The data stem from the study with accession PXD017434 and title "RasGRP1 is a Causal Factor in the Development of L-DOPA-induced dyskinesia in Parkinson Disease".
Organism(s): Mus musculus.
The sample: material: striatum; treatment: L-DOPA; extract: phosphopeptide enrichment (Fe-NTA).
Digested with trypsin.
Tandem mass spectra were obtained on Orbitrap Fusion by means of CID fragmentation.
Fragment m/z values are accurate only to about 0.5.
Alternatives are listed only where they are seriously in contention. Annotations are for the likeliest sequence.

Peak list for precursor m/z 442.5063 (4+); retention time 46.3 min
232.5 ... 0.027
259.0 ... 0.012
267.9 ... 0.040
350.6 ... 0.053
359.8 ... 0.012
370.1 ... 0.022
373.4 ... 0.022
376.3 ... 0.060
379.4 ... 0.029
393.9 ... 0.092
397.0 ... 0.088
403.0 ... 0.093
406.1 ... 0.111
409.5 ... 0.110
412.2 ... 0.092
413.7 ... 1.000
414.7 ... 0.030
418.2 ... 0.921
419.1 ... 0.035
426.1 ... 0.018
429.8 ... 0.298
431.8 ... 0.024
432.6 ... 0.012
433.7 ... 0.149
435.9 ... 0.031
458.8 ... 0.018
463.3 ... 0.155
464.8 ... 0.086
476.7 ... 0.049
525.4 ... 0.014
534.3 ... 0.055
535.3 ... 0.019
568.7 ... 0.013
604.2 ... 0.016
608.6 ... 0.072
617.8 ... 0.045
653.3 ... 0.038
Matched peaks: 376.3: y1, 463.3: y2, 534.3: y3, 418.2: prec-98^4+, 535.3: y3 isotope
Top candidate: (+229.16)-T(+79.97)PPK(+229.16)SPSASK(+229.16) - tentative, 60% or (+229.16)-TPPK(+229.16)S(+79.97)PSASK(+229.16) - doubtful, 35%
The doubt is over which residue is modified.
Measured neutral mass: 1765.996 Da